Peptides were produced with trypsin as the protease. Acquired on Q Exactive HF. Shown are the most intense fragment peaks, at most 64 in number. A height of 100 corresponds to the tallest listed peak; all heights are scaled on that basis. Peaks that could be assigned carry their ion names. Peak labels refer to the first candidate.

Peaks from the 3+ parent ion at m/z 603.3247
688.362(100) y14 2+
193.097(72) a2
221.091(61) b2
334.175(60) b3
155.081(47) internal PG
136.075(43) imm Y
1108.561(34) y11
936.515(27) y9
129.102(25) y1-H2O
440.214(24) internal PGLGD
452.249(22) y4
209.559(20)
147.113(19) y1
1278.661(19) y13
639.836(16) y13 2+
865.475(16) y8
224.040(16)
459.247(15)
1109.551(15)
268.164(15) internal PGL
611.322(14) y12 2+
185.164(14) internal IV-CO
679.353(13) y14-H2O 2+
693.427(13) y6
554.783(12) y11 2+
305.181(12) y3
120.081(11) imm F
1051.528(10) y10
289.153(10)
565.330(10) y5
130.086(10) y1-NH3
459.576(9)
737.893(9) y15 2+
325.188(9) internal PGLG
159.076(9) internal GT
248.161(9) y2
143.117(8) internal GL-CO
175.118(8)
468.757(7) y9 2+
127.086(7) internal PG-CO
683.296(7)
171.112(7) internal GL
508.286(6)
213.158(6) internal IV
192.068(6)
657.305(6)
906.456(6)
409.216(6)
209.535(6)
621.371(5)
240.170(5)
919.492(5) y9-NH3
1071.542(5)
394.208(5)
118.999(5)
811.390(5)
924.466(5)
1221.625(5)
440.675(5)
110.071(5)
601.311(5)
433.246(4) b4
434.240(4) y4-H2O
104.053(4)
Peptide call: GYIVPGLGDAGDKIFGTK
Conf.: 99%
Share of listed intensity explained: 80% | Bond coverage: 15 of 17